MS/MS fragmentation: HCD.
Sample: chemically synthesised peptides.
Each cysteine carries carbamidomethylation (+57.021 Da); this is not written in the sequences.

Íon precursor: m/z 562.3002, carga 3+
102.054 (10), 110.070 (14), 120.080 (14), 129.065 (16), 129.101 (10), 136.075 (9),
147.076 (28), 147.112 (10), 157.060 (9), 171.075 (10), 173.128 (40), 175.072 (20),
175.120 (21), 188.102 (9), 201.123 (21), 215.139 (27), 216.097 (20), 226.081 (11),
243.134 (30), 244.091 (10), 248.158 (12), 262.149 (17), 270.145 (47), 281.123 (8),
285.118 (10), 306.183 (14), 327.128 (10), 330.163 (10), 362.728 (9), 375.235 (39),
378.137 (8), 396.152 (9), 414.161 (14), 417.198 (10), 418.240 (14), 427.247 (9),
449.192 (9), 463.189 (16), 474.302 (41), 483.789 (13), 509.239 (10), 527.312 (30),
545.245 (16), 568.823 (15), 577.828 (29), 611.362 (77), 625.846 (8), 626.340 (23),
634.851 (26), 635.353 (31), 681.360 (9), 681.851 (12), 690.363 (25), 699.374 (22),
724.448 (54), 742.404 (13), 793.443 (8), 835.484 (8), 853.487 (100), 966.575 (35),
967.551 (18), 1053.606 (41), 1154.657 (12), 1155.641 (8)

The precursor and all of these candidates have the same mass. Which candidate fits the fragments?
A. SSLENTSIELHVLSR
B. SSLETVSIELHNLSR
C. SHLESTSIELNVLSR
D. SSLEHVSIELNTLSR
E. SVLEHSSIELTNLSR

A, i.e. SSLENTSIELHVLSR.

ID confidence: 0.99
Ions assigned:
- 853.487: y7
- 611.362: y5
- 724.448: y6
- 270.145: b3-H2O
- 1053.606: y9
- 474.302: y4
- 173.128: int SL-CO
- 375.235: y3
- 966.575: y8
- 635.353: y11++ 13C
- 527.312: y9++
- 243.134: int LE
- 577.828: y10++
- 147.076: a2
- 215.139: int LE-CO
- 634.851: y11++
- 690.363: y12-H2O++
- 626.340: y11-NH3++
- 699.374: y12++
- 201.123: int SL
- 175.120: y1
- 216.097: int NT
- 175.072: b2
- 262.149: y2
- 568.823: y10-H2O++
- 306.183: y5++
- 110.070: immonium H
- 418.240: y7-H2O++
- 483.789: y8++
- 1154.657: y10
- 226.081: int EN-H2O
- 244.091: int EN
- 102.054: immonium E
- 417.198: b4
- 427.247: y7++
- 157.060: b2-H2O
- 362.728: y6++
- 188.102: int NT-CO
- 625.846: y11-H2O++
- 835.484: y7-H2O